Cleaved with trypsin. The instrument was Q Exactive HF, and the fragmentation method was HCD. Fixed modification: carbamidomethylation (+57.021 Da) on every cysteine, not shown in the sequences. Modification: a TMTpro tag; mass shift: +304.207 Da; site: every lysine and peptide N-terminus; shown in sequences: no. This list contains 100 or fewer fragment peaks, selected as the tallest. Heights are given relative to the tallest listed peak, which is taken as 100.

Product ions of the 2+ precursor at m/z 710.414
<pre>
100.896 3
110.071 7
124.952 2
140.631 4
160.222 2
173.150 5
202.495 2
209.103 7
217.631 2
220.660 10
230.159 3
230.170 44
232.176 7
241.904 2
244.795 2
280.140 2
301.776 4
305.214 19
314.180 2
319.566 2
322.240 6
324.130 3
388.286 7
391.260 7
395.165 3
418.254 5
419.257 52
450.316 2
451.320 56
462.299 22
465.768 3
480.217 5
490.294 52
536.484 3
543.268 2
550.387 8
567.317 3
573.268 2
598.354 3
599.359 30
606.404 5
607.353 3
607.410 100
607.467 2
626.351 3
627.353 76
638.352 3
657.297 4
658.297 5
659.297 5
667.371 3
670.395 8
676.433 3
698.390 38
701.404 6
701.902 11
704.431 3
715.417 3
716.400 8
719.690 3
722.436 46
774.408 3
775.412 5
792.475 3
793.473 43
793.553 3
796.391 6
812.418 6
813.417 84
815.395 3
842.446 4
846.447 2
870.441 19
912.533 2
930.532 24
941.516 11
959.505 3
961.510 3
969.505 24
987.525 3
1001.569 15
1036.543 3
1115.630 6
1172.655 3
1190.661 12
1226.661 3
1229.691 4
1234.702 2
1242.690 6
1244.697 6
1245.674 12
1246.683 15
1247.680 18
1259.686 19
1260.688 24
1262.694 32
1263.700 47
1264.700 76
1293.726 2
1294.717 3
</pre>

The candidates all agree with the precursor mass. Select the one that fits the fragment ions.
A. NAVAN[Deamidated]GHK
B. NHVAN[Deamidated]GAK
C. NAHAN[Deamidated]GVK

NAHAN[Deamidated]GVK, choice C. Match counts for b and y ions: 8 for A, 4 for B and 15 for C.

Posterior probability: 99%
Ion assignments:
451.320	y1 +K
550.387	y2 +V
607.410	y3 +G
722.436	y4 +N[Deamidated]
793.473	y5 +A
930.532	y6 +H
465.768	y6++
1001.569	y7 +A
419.257	b1 +N
490.294	b2 +A
627.353	b3 +H
698.390	b4 +A
813.417	b5 +N[Deamidated]
870.441	b6 +G
969.505	b7 +V
796.391	b5-NH3
391.260	a1
462.299	a2
599.359	a3
670.395	a4
842.446	a6
941.516	a7
701.404	p-H2O++
701.902	p-NH3++
209.103	AH internal
280.140	AHA internal
324.130	HAN[Deamidated] internal
395.165	AHAN[Deamidated] internal
110.071	H immonium
305.214	tag ion